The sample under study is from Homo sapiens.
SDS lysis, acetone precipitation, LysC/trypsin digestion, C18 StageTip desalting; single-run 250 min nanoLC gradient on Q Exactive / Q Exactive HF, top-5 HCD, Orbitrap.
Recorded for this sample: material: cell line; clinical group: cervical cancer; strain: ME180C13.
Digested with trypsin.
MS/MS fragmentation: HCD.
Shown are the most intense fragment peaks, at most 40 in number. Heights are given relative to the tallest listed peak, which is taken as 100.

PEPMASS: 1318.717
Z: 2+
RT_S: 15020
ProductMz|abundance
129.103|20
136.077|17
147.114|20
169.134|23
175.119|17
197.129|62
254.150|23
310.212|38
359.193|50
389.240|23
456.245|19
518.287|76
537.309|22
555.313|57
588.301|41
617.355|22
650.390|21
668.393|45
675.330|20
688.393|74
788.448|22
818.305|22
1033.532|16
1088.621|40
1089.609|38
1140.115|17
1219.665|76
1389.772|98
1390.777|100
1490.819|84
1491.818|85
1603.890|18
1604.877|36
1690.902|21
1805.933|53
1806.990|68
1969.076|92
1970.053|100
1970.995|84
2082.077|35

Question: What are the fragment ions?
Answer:
* 129.103 = y1-H2O
* 136.077 = immonium Y
* 147.114 = y1
* 169.134 = int. PV-CO
* 197.129 = int. PV
* 254.150 = b3-H2O
* 310.212 = int. PVI
* 359.193 = b4
* 389.240 = y3
* 456.245 = b5
* 518.287 = y4
* 537.309 = b6-H2O
* 555.313 = b6
* 588.301 = int. PVIYD
* 617.355 = y5
* 650.390 = b7-H2O
* 668.393 = b7
* 688.393 = y6
* 1033.532 = b10
* 1088.621 = y10
* 1219.665 = y11
* 1389.772 = y13
* 1390.777 = y13 isotope
* 1490.819 = y14
* 1491.818 = y14 isotope
* 1603.890 = y15
* 1690.902 = y16
* 1805.933 = y17
* 2082.077 = y19

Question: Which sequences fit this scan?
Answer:
- ASLSPVIYDSLTGLMTSLVAVELEK | secure

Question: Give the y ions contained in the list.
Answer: y1, y3, y4, y5, y6, y10, y11, y13, y14, y15, y16, y17 and y19.

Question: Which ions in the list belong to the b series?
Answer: b4, b5, b6, b7 and b10.